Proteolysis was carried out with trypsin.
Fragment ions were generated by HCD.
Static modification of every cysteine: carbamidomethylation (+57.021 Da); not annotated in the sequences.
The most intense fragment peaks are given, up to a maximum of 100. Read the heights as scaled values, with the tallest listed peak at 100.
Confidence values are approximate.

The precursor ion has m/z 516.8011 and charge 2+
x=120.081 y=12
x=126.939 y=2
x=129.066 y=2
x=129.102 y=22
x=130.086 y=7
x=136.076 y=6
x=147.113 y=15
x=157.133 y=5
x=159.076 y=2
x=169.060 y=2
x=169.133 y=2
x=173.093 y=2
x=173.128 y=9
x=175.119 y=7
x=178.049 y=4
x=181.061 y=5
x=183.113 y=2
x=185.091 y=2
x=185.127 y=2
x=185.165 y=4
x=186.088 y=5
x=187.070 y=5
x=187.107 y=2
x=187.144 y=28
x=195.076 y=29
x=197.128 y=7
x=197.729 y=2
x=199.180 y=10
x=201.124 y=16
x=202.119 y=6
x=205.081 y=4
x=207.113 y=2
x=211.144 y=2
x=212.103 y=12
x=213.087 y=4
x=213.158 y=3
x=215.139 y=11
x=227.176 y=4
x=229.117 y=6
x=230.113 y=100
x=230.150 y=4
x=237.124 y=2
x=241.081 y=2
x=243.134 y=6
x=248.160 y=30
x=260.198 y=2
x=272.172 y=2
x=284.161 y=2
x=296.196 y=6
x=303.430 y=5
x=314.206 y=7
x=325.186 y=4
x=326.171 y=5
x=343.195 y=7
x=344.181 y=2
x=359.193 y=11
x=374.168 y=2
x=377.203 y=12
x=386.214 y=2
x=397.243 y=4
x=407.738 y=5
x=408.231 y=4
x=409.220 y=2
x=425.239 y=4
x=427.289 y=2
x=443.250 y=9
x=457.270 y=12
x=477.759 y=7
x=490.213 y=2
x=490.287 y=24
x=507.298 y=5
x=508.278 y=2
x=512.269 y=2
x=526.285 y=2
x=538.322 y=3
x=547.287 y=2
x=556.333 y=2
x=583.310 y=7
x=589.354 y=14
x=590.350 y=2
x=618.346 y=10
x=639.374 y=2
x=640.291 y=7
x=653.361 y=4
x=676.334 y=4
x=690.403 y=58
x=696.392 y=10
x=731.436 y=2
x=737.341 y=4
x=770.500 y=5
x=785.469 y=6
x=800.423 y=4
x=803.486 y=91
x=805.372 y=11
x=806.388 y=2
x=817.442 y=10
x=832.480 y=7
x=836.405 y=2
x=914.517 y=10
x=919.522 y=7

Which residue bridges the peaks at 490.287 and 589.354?
Gap of 99.067 observed, consistent with residue mass 99.068 for valine (V).

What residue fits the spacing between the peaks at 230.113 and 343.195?
The spacing comes out at 113.082. That corresponds to leucine or isoleucine (L/I), residue mass 113.084.

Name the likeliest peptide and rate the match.
TQITVLETK (0.99)

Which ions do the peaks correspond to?
y1-H2O 129.102, y1-NH3 130.086, y1 147.113, internal-TV-CO 173.128, internal-TV-H2O 183.113, internal-VL-CO 185.165, internal-IT-CO 187.144, internal-IT-H2O 197.128, internal-TV 201.124, a2 202.119, b2-H2O 212.103, b2-NH3 213.087, internal-VL 213.158, internal-IT 215.139, b2 230.113, y2-H2O 230.150, internal-LE 243.134, y2 248.160, internal-ITV-H2O 296.196, internal-ITV 314.206, b3-H2O 325.186, b3-NH3 326.171, b3 343.195, internal-LET 344.181, y3-H2O 359.193, y3 377.203, internal-ITVL 427.289, internal-TVLE 443.250, y8-H2O^2 457.270, y4 490.287, b5-NH3 526.285, y5 589.354, b6-NH3 639.374, y6 690.403, y7-H2O 785.469, y7 803.486, y8-NH3 914.517